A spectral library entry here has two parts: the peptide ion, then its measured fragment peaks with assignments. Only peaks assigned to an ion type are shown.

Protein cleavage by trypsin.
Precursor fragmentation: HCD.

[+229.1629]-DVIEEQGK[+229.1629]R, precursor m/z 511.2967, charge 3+
  112.086 <20> immonium R-NH3
  158.091 <9> y1-NH3
  175.118 <50> y1
  185.163 <7> internal-VI-CO
  213.158 <8> internal-VI
  230.169 <96> tag ion
  345.195 <63> b1
  350.716 <15> y4-NH3(2+)
  359.230 <45> y4(2+)
  414.744 <7> y5-H2O(2+)
  416.268 <28> a2
  423.750 <34> y5(2+)
  444.263 <100> b2
  488.269 <12> y6(2+)
  515.343 <10> y2-NH3
  529.356 <12> a3
  544.812 <21> y7(2+)
  557.346 <82> b3
  572.368 <34> y3-NH3
  594.347 <53> y8(2+)
  658.389 <10> a4
  686.387 <73> b4
  700.421 <13> y4-NH3
  787.430 <10> a5
  815.429 <30> b5
  829.465 <12> y5-NH3
  846.491 <7> y5
  958.507 <14> y6-NH3
  975.534 <19> y6
  1000.506 <7> b7
P(correct): 99%

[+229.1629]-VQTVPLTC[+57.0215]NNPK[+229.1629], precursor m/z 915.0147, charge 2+
  230.169 <100> tag ion
  301.242 <14> a1
  329.236 <19> b1
  376.273 <35> y1
  457.294 <19> b2
  473.325 <39> y2
  530.344 <7> a3
  540.331 <6> b3-H2O
  558.339 <27> b3
  587.366 <5> y3
  629.414 <10> a4
  639.398 <6> b4-H2O
  657.408 <24> b4
  701.409 <4> y4
  861.438 <4> y5
  962.487 <5> y6
  1172.621 <14> y8
P(correct): 99%

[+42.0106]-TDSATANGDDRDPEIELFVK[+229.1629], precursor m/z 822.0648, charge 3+
  116.070 <7> a1
  120.080 <38> immonium F
  144.064 <11> b1
  173.091 <6> internal-AT
  215.138 <13> internal-EI-CO
  227.101 <11> internal-PE
  230.169 <56> tag ion
  241.081 <33> b2-H2O
  243.132 <21> internal-EI
  318.128 <11> a3
  328.112 <53> b3-H2O
  346.122 <16> b3
  376.273 <100> y1
  399.148 <27> b4-H2O
  417.159 <8> b4
  475.341 <76> y2
  500.195 <20> b5-H2O
  518.205 <8> b5
  571.232 <7> b6-H2O
  622.408 <67> y3
  735.491 <27> y4
  737.921 <8> y10(2+)
  795.434 <9> y11(2+)
  795.936 <10> y11(2+) 13C
  864.533 <18> y5
  973.997 <6> y15(2+)
  1203.710 <11> y8
  1261.484 <11> b12
  1459.582 <9> a14
  1487.576 <17> b14
P(correct): 99%

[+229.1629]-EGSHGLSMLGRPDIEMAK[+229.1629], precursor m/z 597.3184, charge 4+
  110.070 <100> immonium H
  191.084 <4> internal-SM-CO
  213.086 <7> internal-PD
  219.079 <3> internal-SM
  230.169 <24> tag ion
  258.143 <4> internal-GLS
  311.659 <8> b4-H2O(2+)
  320.664 <50> b4(2+)
  327.211 <2> internal-LGR
  340.170 <3> b5-H2O(2+)
  349.175 <43> b5(2+)
  359.211 <4> b1
  376.274 <16> y1
  405.717 <5> b6(2+)
  416.232 <12> b2
  440.227 <12> b7-H2O(2+)
  447.310 <14> y2
  449.233 <6> b7(2+)
  475.268 <22> a3
  485.253 <11> b3-H2O
  503.263 <60> b3
  578.350 <12> y3
  612.326 <5> a4
  623.341 <7> y9(2+)
  640.320 <6> b4
  679.881 <7> y10(2+)
  697.342 <9> b5
  707.390 <7> y4
  745.401 <6> y11(2+)
  783.892 <4> b13(2+)
  788.917 <20> y12(2+)
  820.474 <9> y5
  845.460 <5> y13(2+)
  873.969 <10> y14(2+)
  1032.552 <15> y7
P(correct): 99%